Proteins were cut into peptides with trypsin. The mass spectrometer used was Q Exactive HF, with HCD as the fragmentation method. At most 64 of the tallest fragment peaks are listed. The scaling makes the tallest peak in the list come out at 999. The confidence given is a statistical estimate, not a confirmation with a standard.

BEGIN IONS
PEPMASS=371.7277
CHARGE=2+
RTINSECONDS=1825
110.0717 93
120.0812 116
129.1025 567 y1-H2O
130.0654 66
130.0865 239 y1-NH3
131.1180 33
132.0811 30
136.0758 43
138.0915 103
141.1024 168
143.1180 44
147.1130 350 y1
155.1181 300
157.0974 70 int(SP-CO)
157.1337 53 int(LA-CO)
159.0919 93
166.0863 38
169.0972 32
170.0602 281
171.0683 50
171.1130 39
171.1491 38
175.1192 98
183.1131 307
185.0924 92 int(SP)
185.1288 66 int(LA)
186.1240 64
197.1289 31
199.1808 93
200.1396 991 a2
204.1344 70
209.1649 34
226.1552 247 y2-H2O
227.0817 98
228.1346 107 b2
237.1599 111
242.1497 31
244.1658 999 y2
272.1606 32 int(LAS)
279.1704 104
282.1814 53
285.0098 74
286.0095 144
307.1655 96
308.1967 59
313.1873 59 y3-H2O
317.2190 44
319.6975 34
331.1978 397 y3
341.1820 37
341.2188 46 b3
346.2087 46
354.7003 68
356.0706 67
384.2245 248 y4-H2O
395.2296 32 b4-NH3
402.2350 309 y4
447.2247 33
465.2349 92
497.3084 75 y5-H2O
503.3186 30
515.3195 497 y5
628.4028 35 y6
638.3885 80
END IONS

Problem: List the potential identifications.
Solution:
  NLLASPK - firm

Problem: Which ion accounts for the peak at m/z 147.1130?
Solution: m/z 147.1130 is due to y1, that is, the last residue (K), charge 1+.

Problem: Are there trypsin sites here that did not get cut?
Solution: Missed cleavages: none.